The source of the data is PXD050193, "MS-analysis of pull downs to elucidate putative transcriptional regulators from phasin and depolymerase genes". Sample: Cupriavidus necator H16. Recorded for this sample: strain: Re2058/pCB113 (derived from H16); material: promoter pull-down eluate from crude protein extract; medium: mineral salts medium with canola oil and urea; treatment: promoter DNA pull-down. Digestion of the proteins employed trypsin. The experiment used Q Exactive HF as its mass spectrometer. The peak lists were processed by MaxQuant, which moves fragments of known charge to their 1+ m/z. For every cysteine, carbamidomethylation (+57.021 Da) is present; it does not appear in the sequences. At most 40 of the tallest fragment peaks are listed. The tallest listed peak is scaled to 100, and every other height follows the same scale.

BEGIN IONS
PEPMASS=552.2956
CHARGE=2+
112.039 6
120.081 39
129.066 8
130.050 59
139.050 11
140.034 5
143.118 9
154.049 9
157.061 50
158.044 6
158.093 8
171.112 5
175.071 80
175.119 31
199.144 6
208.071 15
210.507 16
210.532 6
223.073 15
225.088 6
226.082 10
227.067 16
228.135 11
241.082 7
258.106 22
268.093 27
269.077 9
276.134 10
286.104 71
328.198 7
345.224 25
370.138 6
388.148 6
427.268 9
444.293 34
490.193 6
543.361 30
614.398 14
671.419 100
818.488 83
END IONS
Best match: (ac)-DQFGAVVGLR - fairly confident, 85%
PTMs: acetylation on the N-terminus; Theoretical neutral mass: 1102.5771 Da; Mass error: -0.4 ppm; Organism: Cupriavidus necator; Order not fixed by the main ion series: G8-L9
Fragment ions:
m/z 120.081: F immonium
m/z 129.066: int(GA)
m/z 130.050: a1
m/z 143.118: int(AV-CO)
m/z 158.044: b1
m/z 158.093: y1-NH3
m/z 171.112: int(AV)
m/z 175.119: y1
m/z 199.144: int(VV)
m/z 228.135: int(GAV)
m/z 258.106: a2
m/z 268.093: b2-H2O
m/z 269.077: b2-NH3
m/z 276.134: int(QF)
m/z 286.104: b2
m/z 328.198: y3-NH3
m/z 345.224: y3
m/z 427.268: y4-NH3
m/z 444.293: y4
m/z 490.193: b4
m/z 543.361: y5
m/z 614.398: y6
m/z 671.419: y7
m/z 818.488: y8